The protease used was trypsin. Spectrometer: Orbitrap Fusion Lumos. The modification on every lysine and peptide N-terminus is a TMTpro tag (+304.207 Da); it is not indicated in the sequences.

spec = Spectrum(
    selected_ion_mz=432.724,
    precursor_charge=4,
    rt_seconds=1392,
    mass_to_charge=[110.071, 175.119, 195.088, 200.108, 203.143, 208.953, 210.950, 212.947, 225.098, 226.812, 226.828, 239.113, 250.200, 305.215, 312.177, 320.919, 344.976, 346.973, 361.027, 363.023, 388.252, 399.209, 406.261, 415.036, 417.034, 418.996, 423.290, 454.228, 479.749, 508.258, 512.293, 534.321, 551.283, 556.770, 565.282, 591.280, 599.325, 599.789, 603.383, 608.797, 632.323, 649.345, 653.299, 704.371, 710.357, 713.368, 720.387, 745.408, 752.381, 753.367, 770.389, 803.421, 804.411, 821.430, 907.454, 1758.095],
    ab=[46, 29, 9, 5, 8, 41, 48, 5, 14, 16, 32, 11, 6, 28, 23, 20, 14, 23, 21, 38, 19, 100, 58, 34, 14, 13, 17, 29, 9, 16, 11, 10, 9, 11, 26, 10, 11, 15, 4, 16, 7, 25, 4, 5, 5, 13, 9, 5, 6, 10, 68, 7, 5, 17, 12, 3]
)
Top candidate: TQDATHGNSLSHR, firm, 99%
Modified residues: only the fixed ones
Chemical formula: C64[13C]7H115N23[15N]2O25
Theoretical neutral mass: 1726.8671 Da
Explained intensity: 62%
Backbone bonds with an ion: 12 of 12
Measured neutral mass: 1726.867 Da
Interpreted peaks: 110.071 immonium H | 175.119 y1+ | 195.088 int. HG | 200.108 y3++ | 225.098 int. SH | 239.113 int. TH | 305.215 intact tag | 312.177 y2+ | 399.209 y3+ | 406.261 b1+ | 454.228 y8++ | 479.749 b6++ | 508.258 b7++ | 512.293 y4+ | 534.321 b2+ | 556.770 b8-NH3++ | 565.282 b8++ | 599.325 y5+ | 599.789 b9-H2O++ | 608.797 b9++ | 632.323 b3-NH3+ | 649.345 b3+ | 653.299 y12-NH3++ | 713.368 y6+ | 720.387 b4+ | 752.381 y7-H2O+ | 753.367 y7-NH3+ | 770.389 y7+ | 803.421 b5-H2O+ | 804.411 b5-NH3+ | 821.430 b5+ | 907.454 y8+